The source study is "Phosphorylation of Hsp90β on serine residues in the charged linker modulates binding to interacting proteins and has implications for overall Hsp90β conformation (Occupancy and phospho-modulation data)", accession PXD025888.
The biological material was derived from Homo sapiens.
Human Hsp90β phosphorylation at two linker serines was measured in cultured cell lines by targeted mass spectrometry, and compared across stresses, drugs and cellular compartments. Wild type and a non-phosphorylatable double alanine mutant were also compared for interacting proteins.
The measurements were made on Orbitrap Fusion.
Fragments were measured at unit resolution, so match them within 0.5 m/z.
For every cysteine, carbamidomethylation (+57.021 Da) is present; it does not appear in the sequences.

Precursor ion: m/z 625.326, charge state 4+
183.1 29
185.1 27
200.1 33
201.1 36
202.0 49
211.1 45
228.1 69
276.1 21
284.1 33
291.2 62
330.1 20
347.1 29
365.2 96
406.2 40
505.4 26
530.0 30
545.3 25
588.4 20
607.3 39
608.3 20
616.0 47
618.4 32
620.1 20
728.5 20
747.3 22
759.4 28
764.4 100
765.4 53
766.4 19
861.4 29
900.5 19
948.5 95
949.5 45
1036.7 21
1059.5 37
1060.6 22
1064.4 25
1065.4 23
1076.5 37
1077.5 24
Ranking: unknown